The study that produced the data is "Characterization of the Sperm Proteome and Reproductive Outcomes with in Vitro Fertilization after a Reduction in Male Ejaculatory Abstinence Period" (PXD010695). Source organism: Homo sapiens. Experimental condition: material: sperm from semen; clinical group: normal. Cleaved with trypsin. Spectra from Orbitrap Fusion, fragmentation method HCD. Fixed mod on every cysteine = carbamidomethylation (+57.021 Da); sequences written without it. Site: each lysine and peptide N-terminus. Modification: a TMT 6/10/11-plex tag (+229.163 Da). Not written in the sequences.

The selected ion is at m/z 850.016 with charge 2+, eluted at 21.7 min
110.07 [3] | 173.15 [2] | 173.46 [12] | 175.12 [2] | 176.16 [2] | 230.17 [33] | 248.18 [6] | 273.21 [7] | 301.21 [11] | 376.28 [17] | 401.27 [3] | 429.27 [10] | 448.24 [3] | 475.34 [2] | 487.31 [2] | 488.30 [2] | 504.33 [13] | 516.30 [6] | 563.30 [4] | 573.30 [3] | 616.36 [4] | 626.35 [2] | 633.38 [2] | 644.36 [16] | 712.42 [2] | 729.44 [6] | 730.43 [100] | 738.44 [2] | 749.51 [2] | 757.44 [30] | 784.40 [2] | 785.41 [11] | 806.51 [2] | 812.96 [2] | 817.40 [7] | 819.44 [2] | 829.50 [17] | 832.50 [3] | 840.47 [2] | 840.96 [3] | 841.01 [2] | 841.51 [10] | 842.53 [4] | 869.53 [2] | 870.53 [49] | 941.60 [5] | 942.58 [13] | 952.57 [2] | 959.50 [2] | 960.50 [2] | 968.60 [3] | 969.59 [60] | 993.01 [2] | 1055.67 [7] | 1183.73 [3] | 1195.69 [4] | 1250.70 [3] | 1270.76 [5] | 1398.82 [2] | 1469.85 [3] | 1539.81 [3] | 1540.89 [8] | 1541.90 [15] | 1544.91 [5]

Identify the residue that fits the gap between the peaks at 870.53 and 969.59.
Spacing 99.06 -> valine (V), residue mass 99.07.

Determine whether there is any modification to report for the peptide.
No, none.

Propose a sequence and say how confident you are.
AQSQLLVPEQK (99%)

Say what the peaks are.
230.17,tag ion
273.21,a1
301.21,b1
376.28,y1
401.27,a2
429.27,b2
487.31,y2-NH3
488.30,a3
504.33,y2
516.30,b3
616.36,a4
626.35,b4-H2O
633.38,y3
644.36,b4
712.42,y4-H2O
730.43,y4
757.44,b5
829.50,y5
841.01,precursor-H2O++
842.53,a6
870.53,b6
941.60,a7
942.58,y6
952.57,b7-NH3
969.59,b7
1055.67,y7
1183.73,y8
1195.69,b9
1270.76,y9
1398.82,y10